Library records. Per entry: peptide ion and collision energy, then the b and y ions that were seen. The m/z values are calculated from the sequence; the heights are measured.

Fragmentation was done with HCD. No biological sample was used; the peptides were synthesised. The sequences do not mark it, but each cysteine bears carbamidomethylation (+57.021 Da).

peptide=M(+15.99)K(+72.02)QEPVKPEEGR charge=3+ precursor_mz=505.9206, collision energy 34
175.119 63 y1
181.095 3 y3^2
232.140 112 y2
294.143 253 y5^2
303.134 4 b4^2
348.159 107 b2
351.660 3 b5^2
358.190 126 y6^2
361.183 91 y3
407.725 7 y7^2
456.251 204 y8^2
476.217 72 b3
490.226 91 y4
520.772 45 y9^2
584.801 72 y10^2
587.278 999 y5
605.260 138 b4
684.859 64 y11^2
702.313 9 b5
715.373 139 y6
801.381 21 b6
814.442 32 y7
911.495 142 y8
1040.537 14 y9

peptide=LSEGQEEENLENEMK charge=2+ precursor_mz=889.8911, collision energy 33
147.113 455 y1
201.123 292 b2
278.153 400 y2
330.166 82 b3
387.187 108 b4
407.196 151 y3
515.246 92 b5
521.239 792 y4
650.281 656 y5
763.365 429 y6
773.331 90 b7
877.408 641 y7
1006.451 763 y8
1135.494 834 y9
1264.536 999 y10
1392.595 101 y11
1449.616 522 y12
1665.691 103 y14

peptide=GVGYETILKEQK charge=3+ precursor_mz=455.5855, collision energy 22
157.097 100 b2
275.171 10 y2
494.787 30 y8^2
532.309 10 y4
576.319 40 y9^2
604.830 999 y10^2
645.393 20 y5
859.525 10 y7

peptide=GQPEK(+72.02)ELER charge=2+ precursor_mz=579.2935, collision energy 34
175.119 468 y1
186.087 32 b2
283.140 14 b3
304.162 40 y2
373.706 79 y5^2
417.246 235 y3
546.288 433 y4
746.404 493 y5
875.447 999 y6